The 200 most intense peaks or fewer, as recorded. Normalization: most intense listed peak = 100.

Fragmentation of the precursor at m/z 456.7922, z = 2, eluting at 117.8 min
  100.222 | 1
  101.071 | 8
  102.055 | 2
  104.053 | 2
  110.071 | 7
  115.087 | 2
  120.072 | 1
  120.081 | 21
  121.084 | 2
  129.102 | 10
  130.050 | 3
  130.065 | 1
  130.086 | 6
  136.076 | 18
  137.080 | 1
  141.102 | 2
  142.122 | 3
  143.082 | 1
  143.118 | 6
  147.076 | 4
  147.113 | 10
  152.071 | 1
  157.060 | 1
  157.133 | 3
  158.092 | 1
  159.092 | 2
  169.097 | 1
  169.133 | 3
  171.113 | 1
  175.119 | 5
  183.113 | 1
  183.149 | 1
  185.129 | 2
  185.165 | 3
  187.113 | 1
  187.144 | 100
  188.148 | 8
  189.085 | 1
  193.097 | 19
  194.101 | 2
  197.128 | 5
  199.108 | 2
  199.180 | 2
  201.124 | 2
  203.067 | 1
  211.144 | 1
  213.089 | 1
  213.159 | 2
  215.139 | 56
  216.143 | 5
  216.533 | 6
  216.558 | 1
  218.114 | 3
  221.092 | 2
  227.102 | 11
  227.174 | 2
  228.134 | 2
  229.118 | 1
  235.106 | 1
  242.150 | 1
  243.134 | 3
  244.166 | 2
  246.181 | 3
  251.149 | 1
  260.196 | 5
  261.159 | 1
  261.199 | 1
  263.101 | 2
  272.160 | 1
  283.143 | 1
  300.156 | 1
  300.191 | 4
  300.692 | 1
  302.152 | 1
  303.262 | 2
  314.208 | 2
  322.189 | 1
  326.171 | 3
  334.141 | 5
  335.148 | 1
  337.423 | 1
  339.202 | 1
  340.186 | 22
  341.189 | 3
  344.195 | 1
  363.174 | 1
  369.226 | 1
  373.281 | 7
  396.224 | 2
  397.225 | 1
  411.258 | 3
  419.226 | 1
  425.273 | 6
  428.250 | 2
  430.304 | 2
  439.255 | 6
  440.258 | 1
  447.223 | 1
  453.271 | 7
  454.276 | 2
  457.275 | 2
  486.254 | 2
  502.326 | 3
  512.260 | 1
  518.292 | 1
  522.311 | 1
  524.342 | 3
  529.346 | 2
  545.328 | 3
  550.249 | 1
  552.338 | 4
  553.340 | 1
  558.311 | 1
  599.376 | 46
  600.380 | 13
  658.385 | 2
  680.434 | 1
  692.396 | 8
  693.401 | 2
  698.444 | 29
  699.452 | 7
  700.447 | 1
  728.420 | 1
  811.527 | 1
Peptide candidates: {"TLVPELIK": "near certain, 99%"}
Matched intensity: 64%
Bonds covered: 7 of 7
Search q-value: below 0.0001
Residues whose order the peaks leave open: none
Fragment assignments:
ion	m/z
imm E	102.055
y1-18	129.102
y1-17	130.086
y1	147.113
internal-LV-28	185.165
a2	187.144
a2 13C	188.148
b2-18	197.128
internal-PE-28	199.108
internal-LI-28	199.180
internal-LV	213.159
b2	215.139
b2 13C	216.143
internal-PE	227.102
internal-LI	227.174
internal-EL	243.134
y2	260.196
y2 13C	261.199
y5(2+)	300.191
y5(2+) 13C	300.692
b3	314.208
internal-VPE	326.171
internal-PEL	340.186
internal-PEL 13C	341.189
y3	373.281
b4	411.258
internal-LVPE	439.255
internal-LVPE 13C	440.258
internal-PELI	453.271
internal-PELI 13C	454.276
y4	502.326
y5	599.376
y5 13C	600.380
y6-18	680.434
y6	698.444
y6 13C	699.452
y7	811.527

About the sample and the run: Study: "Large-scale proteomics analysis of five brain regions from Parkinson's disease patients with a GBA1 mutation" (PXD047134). Species: Homo sapiens. Sample details: material: brain tissue; clinical group: idiopathic Parkinson's disease. Protease: trypsin. MS2 spectra: HCD, acquired on Q Exactive HF.